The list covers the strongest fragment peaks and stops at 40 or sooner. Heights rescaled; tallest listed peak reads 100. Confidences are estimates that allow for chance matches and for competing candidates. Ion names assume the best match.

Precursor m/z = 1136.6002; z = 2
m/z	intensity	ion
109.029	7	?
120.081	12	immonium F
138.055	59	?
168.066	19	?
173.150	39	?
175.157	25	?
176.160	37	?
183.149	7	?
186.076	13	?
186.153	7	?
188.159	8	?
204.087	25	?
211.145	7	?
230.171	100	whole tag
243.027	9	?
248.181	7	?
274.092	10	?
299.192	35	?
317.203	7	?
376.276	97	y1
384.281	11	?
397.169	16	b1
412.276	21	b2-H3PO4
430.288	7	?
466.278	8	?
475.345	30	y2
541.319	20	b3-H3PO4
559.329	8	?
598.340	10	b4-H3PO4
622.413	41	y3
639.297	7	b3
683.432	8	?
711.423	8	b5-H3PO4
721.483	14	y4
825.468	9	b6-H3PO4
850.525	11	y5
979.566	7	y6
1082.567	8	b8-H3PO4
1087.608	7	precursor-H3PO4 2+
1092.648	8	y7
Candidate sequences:
#1 (tmt)-S(ph)LEGLNQELEEVFVK(tmt)	very strong, 99%
Mods: a TMT 6/10/11-plex tag on the N-terminus, phosphorylation on S1 and a TMT 6/10/11-plex tag on K15
Formula: C93[13C]8H165N20[15N]2O34P
Monoisotopic mass: 2271.1805 Da
Precursor mass error: +2.3 ppm
Cleavages seen: 9 of 14
Source protein: Protein FAM117A (FAM117A, Q9C073)
Position in protein: 213-227
Organism: Homo sapiens
Observed mass: 2271.186 Da
Residues the ladder does not order: L2-E3, G4-E8

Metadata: Sample: Homo sapiens. Sample conditions: strain: MCF-7; material: cells; mixed conditions: estrogen; estrogen plus rapamycin. Instrument of acquisition: Q Exactive.